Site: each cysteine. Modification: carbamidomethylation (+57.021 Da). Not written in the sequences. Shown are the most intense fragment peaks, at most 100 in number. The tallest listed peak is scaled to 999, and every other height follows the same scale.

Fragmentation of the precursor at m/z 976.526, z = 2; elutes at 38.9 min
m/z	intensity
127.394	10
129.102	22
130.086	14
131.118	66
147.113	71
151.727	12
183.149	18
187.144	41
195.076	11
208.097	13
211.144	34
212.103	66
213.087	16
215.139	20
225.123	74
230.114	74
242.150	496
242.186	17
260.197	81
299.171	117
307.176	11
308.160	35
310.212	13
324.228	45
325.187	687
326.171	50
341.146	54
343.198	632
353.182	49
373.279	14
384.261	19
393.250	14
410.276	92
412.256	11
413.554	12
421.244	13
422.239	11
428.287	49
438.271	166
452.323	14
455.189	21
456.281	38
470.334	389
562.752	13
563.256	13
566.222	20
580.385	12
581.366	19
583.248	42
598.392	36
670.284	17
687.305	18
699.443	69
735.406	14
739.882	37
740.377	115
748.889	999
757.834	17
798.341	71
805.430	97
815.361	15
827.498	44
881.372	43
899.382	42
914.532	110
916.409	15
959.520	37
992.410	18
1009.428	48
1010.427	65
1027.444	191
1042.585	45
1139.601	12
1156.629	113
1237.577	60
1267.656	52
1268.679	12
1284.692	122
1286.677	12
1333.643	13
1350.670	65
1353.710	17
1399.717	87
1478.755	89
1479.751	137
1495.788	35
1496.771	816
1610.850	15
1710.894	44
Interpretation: IQTLPN[+0.9840]QNQSQTQPLLK
Conf.: 99%
Calculated monoisotopic mass: 1951.0375 Da
Matched intensity: 82%
Backbone bonds with an ion: 15 of 16
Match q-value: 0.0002
Protein's organism: Homo sapiens
Precursor neutral mass: 1951.037 Da
Matched peaks: [(129.102, "y1-H2O"), (130.086, "y1-NH3"), (147.113, "y1"), (183.149, "int(LP-CO)"), (187.144, "int(TL-CO)"), (211.144, "int(LP)"), (212.103, "int(QT-H2O)"), (213.087, "int(PN[+0.9840])"), (215.139, "int(TL)"), (225.123, "b2-NH3"), (230.114, "int(QT)"), (242.150, "b2"), (242.186, "y2-H2O"), (260.197, "y2"), (324.228, "int(PLL)"), (325.187, "b3-H2O"), (326.171, "b3-NH3"), (341.146, "int(PN[+0.9840]Q)"), (343.198, "b3"), (373.279, "y3"), (428.287, "a4"), (438.271, "b4-H2O"), (452.323, "y4-H2O"), (455.189, "int(PN[+0.9840]QN)"), (456.281, "b4"), (470.334, "y4"), (581.366, "y5-NH3"), (583.248, "int(PN[+0.9840]QNQ)"), (598.392, "y5"), (699.443, "y6"), (739.882, "y13-H2O^2"), (740.377, "y13-NH3^2"), (748.889, "y13^2"), (805.430, "y14^2"), (827.498, "y7"), (914.532, "y8"), (1042.585, "y9"), (1139.601, "y10-NH3"), (1156.629, "y10"), (1267.656, "y11-NH3"), (1284.692, "y11"), (1399.717, "y12"), (1478.755, "y13-H2O"), (1479.751, "y13-NH3"), (1496.771, "y13"), (1710.894, "y15")]

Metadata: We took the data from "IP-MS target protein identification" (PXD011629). Sample details: material: SDS-PAGE gel band of immunoprecipitate; treatment: immunoprecipitation with monoclonal antibody; extract: antibody pull-down, in-gel digest. The protease used was trypsin. Peptides were fragmented with HCD.